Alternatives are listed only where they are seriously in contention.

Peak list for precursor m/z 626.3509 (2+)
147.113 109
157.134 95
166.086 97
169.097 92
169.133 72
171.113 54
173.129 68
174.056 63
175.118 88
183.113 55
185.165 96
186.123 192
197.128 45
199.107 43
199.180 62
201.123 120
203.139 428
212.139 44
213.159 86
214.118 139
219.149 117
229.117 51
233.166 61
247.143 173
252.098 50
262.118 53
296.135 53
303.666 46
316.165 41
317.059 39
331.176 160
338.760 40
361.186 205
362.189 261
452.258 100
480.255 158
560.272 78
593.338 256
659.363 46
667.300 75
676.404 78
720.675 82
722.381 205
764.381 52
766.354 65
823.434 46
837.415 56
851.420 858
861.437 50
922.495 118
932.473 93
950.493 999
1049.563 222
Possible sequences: {"ALTGHLEEVVLA": "secure"}
PTMs: none
Elemental formula: C56H94N14O18
Monoisotopic mass: 1250.6871 Da
Error: +0.2 ppm
From protein: Annexin A1 (ANXA1, P04083)
Location: 99-110
Residues whose order the peaks leave open: A1-H5, L11-A12
Fragment annotation: b9 (950.493) | b8 (851.420) | y2 (203.139) | b6 (593.338) | b10 (1049.563) | b7 (722.381) | b5 (480.255) | internal EV-CO (201.123) | a9 (922.495) | a5 (452.258) | internal VL-CO (185.165) | a2 (157.134) | b9-H2O (932.473) | internal VL (213.159) | internal TGH (296.135) | internal EV (229.117) | a8 (823.434) | y6 (659.363)

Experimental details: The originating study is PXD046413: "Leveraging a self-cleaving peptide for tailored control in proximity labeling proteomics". Source organism: Homo sapiens. Sample details: material: cells; extract: streptavidin pull-down of biotinylated proteins. Protease: trypsin. The experiment used Q Exactive HF as its mass spectrometer. Fragment m/z values are singly charged equivalents where a charge could be assigned, and as recorded otherwise.